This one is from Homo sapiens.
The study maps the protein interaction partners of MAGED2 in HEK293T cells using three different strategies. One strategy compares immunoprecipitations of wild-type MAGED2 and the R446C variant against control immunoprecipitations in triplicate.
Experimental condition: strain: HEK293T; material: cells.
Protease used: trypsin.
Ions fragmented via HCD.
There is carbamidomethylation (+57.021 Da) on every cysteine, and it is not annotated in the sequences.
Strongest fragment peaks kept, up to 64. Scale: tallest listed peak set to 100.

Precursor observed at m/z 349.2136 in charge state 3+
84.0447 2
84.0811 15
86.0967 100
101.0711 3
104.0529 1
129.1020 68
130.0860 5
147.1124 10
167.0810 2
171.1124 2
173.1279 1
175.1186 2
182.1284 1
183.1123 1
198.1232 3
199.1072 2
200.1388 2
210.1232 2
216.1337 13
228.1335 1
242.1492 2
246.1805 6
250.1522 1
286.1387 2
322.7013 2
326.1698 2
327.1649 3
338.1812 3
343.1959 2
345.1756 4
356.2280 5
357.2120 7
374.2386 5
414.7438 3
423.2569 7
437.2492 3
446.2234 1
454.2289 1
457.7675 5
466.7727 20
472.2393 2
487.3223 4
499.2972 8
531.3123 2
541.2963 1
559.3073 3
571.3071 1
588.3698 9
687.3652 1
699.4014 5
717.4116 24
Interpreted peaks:
84.04 Imm-E-H2O
84.08 Imm-K-NH3
86.10 Imm-L/I
101.07 Imm-Q
129.10 y1-H2O
130.09 y1-NH3
147.11 y1
173.13 a2
183.11 b2-H2O
198.12 int. SK-H2O
200.14 int. QV-CO
216.13 int. SK
228.13 int. QV
242.15 int. IQ
246.18 y2
327.16 int. SKE-H2O
343.20 int. TIQ
345.18 int. SKE
356.23 y3-H2O
357.21 y3-NH3
374.24 y3
414.74 y7-NH3 2+
423.26 y7 2+
446.22 int. SKET
457.77 y8-H2O 2+
466.77 y8 2+
472.24 int. ETIQ
487.32 y4
531.31 a5
541.30 b5-H2O
559.31 b5
588.37 y5
699.40 y6-H2O
717.41 y6
Putative peptide: ISKETIQVK
ID confidence: very strong, 99%
Formula: C46H84N12O15 | Theoretical neutral mass: 1044.6179 Da | Mass error: +1.0 ppm | Bonds covered: 8 of 8 | Source protein: Transcription initiation factor TFIID subunit 3 (TAF3, Q5VWG9) | Protein's organism: Homo sapiens | Precursor neutral mass: 1044.619 Da